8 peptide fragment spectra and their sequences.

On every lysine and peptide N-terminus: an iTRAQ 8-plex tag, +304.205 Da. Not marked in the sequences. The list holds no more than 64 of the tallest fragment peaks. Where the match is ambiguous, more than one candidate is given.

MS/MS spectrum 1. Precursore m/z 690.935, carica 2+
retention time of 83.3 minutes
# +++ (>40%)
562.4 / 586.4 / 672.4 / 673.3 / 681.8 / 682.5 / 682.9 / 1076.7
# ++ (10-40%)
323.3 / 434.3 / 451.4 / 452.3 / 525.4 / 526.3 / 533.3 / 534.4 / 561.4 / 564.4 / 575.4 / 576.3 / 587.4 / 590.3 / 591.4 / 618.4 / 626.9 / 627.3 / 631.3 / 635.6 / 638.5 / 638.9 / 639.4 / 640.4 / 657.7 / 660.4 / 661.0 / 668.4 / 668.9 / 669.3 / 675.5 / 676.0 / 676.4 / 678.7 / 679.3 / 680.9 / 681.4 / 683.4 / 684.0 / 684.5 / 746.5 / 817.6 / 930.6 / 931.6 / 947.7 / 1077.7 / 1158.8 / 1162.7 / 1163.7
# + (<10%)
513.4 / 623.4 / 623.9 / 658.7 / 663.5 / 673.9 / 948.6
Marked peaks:
451.4 → y(1) +K
564.4 → y(2) +L
635.6 → y(3) +A
947.7 → y(6) +QLA
434.3 → b(1) +E
562.4 → b(2) +Q
675.5 → b(3) +L
746.5 → b(4) +A
817.6 → b(5) +A
930.6 → b(6) +L
618.4 → y(3)-NH3
681.8 → parent-H2O 2+
682.9 → parent-NH3 2+
452.3 → y(1) 13C
931.6 → b(6) 13C
948.6 → y(6) 13C
Leading candidate: EQLAALK 90%
Formula: C48[13C]14H109N15[15N]2O17
Bond coverage: 6 of 6

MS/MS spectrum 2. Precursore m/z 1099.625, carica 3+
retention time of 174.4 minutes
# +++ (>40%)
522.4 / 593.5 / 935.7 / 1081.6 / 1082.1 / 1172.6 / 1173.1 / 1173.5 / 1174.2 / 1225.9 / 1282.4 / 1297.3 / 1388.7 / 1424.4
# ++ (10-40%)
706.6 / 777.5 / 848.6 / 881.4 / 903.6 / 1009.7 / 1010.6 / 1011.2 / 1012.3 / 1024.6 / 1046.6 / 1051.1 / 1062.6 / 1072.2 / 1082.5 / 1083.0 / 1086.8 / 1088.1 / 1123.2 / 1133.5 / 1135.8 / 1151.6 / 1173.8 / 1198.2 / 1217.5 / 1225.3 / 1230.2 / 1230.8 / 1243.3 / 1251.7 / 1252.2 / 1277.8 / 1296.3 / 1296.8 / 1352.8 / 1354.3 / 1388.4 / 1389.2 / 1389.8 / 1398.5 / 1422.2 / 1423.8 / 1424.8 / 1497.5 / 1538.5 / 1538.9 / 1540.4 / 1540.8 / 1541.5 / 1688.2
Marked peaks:
522.4 → y(2) +AK
593.5 → y(3) +A
706.6 → y(4) +L
777.5 → y(5) +A
848.6 → y(6) +A
935.7 → y(7) +S
1135.8 → y(9) +TV
1277.8 → y(11) +AA
1010.6 → b(18) 2+
1081.6 → b(20) 2+ +AA
1225.3 → b(23) 2+ +TVS
1296.3 → b(25) 2+ +AA
1352.8 → b(26) 2+ +L
1388.7 → b(27) 2+ +A
1423.8 → b(28) 2+ +A
1230.2 → y(24)-H2O 2+
1123.2 → b(21)-H2O 2+
1251.7 → b(24)-H2O 2+
Leading candidate: LPAFSPPATYSAVVVSGAAATVSAALAAK 90%
Formula: C137[13C]14H246N36[15N]2O43
Bond coverage: 9 of 28

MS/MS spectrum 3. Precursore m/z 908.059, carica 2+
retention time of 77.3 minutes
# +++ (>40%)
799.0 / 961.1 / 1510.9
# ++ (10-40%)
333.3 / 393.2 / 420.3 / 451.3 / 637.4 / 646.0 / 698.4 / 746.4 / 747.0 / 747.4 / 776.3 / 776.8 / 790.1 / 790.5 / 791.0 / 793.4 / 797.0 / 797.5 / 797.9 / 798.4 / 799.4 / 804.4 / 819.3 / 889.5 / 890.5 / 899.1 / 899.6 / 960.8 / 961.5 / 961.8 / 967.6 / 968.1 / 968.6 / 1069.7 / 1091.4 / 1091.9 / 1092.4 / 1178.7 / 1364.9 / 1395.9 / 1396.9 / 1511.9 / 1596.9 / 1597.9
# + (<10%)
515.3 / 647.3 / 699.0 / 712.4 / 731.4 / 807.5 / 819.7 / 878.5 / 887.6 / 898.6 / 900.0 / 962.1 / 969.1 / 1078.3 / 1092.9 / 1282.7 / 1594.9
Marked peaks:
451.3 → y(1) +K
637.4 → y(2) +W
1069.7 → y(3) +K
1282.7 → y(5) +NV
1395.9 → y(6) +I
698.4 → y(6) 2+
420.3 → b(1) +D
647.3 → b(3) +IN
746.4 → b(4) +V
1178.7 → b(5) +K
1364.9 → b(6) +W
515.3 → b(2)-H2O
899.1 → parent-H2O 2+
1396.9 → y(6) 13C
Leading candidate: DINVKWK 90%
Formula: C63[13C]21H139N20[15N]3O20
Bond coverage: 6 of 6

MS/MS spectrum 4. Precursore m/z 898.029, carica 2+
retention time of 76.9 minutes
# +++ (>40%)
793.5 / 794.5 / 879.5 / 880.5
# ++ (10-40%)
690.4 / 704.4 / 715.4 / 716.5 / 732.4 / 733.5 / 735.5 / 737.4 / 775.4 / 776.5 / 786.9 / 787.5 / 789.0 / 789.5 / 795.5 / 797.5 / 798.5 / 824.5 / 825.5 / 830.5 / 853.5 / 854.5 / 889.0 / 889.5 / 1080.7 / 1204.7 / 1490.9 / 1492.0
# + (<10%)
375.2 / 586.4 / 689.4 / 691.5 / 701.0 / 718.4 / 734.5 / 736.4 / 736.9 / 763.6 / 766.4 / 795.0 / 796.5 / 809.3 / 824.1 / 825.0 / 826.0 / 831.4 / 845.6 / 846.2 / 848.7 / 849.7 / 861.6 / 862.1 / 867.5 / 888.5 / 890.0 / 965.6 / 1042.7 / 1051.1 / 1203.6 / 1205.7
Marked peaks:
586.4 → y(5)
715.4 → y(6) +E
830.5 → y(7) +D
689.4 → y(9) 2+ +KD
965.6 → b(3) +LKD
1080.7 → b(4) +D
690.4 → b(7) 2+ +EVA
1490.9 → b(8)-NH3
889.0 → parent-H2O 2+
716.5 → y(6) 13C
1492.0 → b(8)-NH3 13C
Leading candidate: LKDDEVAQLR 90%
Formula: C64[13C]14H135N21[15N]2O24
Bond coverage: 5 of 9

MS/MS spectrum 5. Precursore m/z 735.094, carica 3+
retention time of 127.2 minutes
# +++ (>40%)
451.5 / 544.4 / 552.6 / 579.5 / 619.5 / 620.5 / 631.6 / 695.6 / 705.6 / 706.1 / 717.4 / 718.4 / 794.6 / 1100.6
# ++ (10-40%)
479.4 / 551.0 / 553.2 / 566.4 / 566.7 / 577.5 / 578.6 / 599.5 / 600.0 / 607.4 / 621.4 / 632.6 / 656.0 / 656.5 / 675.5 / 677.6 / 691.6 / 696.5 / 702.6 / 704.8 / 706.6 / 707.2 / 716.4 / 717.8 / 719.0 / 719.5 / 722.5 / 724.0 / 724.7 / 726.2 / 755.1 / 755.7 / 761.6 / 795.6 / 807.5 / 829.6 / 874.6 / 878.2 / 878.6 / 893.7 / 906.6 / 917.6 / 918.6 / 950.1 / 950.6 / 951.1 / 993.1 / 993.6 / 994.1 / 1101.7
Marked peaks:
451.5 → y(1) +K
566.4 → y(2) +D
695.6 → y(3) +E
794.6 → y(4) +V
893.7 → y(5) +V
552.6 → y(7) 2+ +PL
761.6 → b(4)
1100.6 → b(7) +PEL
551.0 → b(7) 2+
599.5 → b(8) 2+ +P
656.0 → b(9) 2+ +L
705.6 → b(10) 2+ +V
755.1 → b(11) 2+ +V
696.5 → y(3) 13C
795.6 → y(4) 13C
1101.7 → b(7) 13C
Leading candidate: VEEVPELPLVVEDK 90%
Formula: C86[13C]14H167N21[15N]2O31
Bond coverage: 8 of 13

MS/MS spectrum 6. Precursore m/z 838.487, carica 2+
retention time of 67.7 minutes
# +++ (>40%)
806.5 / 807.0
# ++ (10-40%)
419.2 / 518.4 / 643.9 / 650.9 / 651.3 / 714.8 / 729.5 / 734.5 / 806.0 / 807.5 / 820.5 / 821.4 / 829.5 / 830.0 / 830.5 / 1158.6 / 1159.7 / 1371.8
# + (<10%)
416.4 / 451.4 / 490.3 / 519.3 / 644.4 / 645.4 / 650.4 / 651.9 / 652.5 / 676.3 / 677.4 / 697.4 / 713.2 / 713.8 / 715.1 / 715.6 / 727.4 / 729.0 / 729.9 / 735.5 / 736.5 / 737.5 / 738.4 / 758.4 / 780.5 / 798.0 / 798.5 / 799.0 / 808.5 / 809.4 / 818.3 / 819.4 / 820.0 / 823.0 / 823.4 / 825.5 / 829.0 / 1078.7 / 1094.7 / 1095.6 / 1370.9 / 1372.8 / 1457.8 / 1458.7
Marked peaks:
451.4 → y(1) +K
697.4 → y(3) +VM[Oxidation]
1158.6 → y(7)
419.2 → b(1) +N
518.4 → b(2) +V
729.5 → b(4) +PN
1078.7 → b(7) +LHV
825.5 → b(5)-NH3
490.3 → a(2)
829.5 → parent-H2O 2+
519.3 → b(2) 13C
1159.7 → y(7) 13C
Leading candidate: NVPNLHVM[Oxidation]K 90%
Formula: C60[13C]14H126N20[15N]2O19S
Bond coverage: 6 of 8

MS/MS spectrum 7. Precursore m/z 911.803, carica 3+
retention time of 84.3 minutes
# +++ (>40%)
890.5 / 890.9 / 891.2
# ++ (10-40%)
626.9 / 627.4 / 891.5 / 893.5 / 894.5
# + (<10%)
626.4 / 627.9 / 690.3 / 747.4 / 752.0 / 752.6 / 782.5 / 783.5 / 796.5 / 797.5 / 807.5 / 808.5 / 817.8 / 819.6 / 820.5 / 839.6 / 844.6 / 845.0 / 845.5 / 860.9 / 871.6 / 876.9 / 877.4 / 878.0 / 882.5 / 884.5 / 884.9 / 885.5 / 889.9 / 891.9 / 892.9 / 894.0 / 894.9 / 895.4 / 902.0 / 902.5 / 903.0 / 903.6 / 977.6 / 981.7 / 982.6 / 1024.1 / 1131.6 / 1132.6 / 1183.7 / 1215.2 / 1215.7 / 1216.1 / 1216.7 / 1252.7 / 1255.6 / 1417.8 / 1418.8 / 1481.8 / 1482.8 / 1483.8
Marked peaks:
1255.6 → y(10)
1481.8 → y(12) +PE
876.9 → y(14) 2+ +RD
981.7 → b(3) +EKD
1252.7 → b(5) +RD
626.9 → b(5) 2+
839.6 → b(9) 2+
977.6 → b(11) 2+ +FE
982.6 → b(3) 13C
1482.8 → y(12) 13C
Leading candidate: EKDRDPEAQFEM[Oxidation]PYVVR 90%
Formula: C106[13C]14H189N31[15N]2O37S
Bond coverage: 5 of 16

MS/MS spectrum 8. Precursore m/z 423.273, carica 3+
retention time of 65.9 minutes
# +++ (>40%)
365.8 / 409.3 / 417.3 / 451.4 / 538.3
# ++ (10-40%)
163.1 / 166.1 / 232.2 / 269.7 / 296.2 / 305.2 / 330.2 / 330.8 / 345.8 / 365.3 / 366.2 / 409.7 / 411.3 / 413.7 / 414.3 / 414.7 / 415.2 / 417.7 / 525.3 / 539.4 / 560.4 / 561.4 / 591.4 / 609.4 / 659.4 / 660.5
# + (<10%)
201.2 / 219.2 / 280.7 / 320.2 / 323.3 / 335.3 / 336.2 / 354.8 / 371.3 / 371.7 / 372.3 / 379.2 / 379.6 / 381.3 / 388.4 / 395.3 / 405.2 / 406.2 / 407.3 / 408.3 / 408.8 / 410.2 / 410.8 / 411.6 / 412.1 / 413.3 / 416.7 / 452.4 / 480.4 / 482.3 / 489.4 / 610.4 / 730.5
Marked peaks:
451.4 → y(1) +K
538.3 → y(2) +S
269.7 → y(2) 2+
609.4 → y(3) +A
305.2 → y(3) 2+
354.8 → y(4) 2+ +V
489.4 → b(2) +AL
560.4 → b(3) +A
659.4 → b(4) +V
330.2 → b(4) 2+
730.5 → b(5) +A
365.8 → b(5) 2+
409.3 → b(6) 2+ +S
591.4 → y(3)-H2O
345.8 → y(4)-H2O 2+
417.3 → parent-H2O 3+
452.4 → y(1) 13C
539.4 → y(2) 13C
561.4 → b(3) 13C
610.4 → y(3) 13C
660.5 → b(4) 13C
Leading candidate: ALAVASK 95%
Formula: C43[13C]14H102N14[15N]2O15
Bond coverage: 5 of 6

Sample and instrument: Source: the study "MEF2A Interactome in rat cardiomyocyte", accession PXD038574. Sample from Rattus norvegicus. Anti-Flag magnetic bead IP, acidic elution, trypsin digestion, iTRAQ 6-plex labelling, pooled, C18 desalting and high-pH reversed-phase fractionation; nano-LC C18 on Orbitrap Fusion with SPS-MS3 quantification. Conditions of this sample: strain: Sprague Dawley; material: primary neonatal cardiomyocytes; treatment: anti-Flag immunoprecipitation; medium: DMEM/F12 with 10% fetal bovine serum; mixed conditions: 3 Flag-MEF2A transfected and 3 non-transfected control IPs. Protease: trypsin. MS2 spectra: CID, acquired on Orbitrap Fusion. MS2 resolution: low (0.5 m/z tolerance).